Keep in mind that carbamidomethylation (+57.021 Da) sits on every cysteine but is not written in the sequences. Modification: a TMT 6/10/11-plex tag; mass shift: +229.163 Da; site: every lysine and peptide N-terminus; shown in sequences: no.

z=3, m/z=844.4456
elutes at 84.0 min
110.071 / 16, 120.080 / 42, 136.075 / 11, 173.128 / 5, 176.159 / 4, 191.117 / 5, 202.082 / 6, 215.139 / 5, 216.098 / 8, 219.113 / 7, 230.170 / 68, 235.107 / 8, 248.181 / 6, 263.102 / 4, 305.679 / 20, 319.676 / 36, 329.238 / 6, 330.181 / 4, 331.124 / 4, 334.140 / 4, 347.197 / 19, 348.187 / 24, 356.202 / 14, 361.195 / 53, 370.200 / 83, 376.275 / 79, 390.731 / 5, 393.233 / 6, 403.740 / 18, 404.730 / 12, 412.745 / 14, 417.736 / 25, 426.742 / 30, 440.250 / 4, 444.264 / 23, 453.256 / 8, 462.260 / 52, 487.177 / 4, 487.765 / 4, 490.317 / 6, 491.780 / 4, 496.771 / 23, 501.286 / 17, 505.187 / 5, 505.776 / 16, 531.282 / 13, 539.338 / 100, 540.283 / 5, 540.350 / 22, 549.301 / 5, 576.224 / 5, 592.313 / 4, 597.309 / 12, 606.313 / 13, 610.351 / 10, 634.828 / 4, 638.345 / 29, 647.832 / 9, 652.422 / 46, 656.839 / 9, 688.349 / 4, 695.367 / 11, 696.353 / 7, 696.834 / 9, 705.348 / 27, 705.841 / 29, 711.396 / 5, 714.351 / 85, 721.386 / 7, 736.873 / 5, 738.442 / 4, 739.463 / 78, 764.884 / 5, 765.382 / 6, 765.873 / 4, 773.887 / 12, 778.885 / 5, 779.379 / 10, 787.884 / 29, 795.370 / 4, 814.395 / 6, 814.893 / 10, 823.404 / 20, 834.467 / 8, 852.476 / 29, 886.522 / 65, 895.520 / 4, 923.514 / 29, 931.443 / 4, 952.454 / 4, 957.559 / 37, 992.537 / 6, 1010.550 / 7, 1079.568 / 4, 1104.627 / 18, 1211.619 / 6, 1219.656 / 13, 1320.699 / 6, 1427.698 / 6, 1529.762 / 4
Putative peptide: VDGHTLASSNTDFAFSLYK
Reliability: confident, 99%
Modifications: only the fixed ones; Elemental formula: C109[13C]8H177N25[15N]2O35; Theoretical neutral mass: 2530.3109 Da; Intensity explained: 77%; Bond coverage: 16 of 18; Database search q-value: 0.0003; Order not shown by the fragments: S9-N10, F15-S16
What each peak is: y1+ +K (376.275), y2+ +Y (539.338), y3+ +L (652.422), y5+ +FS (886.522), y6+ +A (957.559), y7+ +F (1104.627), y8+ +D (1219.656), y9+ +T (1320.699), b1+ +V (329.238), b2+ +D (444.264), b3+ +G (501.286), b4+ +H (638.345), b4++ (319.676), b5++ +T (370.200), b6+ +L (852.476), b6++ (426.742), b7+ +A (923.514), b7++ (462.260), b8+ +S (1010.550), b8++ (505.776), b10+ +SN (1211.619), b10++ (606.313), b11++ +T (656.839), b12+ +D (1427.698), b12++ (714.351), b13++ +F (787.884), b14++ +A (823.404), b5-H2O+ (721.386), b5-H2O++ (361.195), b6-H2O+ (834.467), b6-H2O++ (417.736), b7-H2O++ (453.256), b8-H2O+ (992.537), b8-H2O++ (496.771), b9-H2O+ (1079.568), b9-H2O++ (540.283), b10-H2O++ (597.309), b11-H2O++ (647.832), b12-H2O++ (705.348), b12-NH3++ (705.841), b13-H2O++ (778.885), b13-NH3++ (779.379), b14-H2O++ (814.395), b14-NH3++ (814.893), b16-H2O++ (931.443), a4+ (610.351), a7+ (895.520), FA-CO internal (191.117), SN internal (202.082), TL internal (215.139), NT internal (216.098), FA internal (219.113), FS internal (235.107), DF internal (263.102), NTD internal (331.124), DFA internal (334.140), Imm-H (110.071), Imm-F (120.080), Imm-Y (136.075), intact tag (230.170)

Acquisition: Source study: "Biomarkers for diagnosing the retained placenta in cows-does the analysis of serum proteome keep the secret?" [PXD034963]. The sample comes from Bos taurus. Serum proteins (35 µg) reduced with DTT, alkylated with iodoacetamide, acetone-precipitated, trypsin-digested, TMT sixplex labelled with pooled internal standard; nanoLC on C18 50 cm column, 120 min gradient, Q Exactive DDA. Sample details: material: serum; time: 12-24 h after calving; mixed groups: retained placenta and physiologic puerperium samples plus pooled internal standard. Proteins were digested with trypsin. Recorded on Q Exactive.